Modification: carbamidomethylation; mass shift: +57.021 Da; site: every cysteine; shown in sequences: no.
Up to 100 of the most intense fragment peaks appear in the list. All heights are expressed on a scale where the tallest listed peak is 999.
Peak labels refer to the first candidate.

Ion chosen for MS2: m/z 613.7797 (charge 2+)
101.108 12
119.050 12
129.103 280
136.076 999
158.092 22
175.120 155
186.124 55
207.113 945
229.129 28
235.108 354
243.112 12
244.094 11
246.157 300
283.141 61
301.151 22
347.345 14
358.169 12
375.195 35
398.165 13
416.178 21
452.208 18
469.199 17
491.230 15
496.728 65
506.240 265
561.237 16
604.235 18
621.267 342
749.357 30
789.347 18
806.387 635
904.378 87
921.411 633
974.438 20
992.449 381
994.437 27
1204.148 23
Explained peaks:
immonium Y	136.076
a2	207.113
y7	806.387
y8	921.411
y9	992.449
b2	235.108
y5	621.267
y2	246.157
y4	506.240
y1	175.120
y8-NH3	904.378
y9^2+	496.728
internal GK	186.124
y6	749.357
y2-NH3	229.129
y1-NH3	158.092
internal DGK	301.151
internal DGKD	416.178
y9-H2O	974.438
y5-NH3	604.235
y8-H2O^2+	452.208
y3-NH3	358.169
immonium K	101.108
internal ADG	244.094
Possible identities: {"AYADGKDMEAR": 0.99}
Modified residues: none; Formula: C50H79N15O19S; Theoretical neutral mass: 1225.5397 Da; Backbone bonds with an ion: 8 of 10; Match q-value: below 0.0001; Measured neutral mass: 1225.545 Da; Residues the ladder does not order: A1-Y2, M8-E9

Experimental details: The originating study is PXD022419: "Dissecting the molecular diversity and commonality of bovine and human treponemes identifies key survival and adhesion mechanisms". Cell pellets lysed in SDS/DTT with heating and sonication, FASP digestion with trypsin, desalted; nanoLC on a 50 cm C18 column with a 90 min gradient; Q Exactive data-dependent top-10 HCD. Sample conditions: material: cell pellet. The protein sample was treated with trypsin for digestion. Recorded on Q Exactive.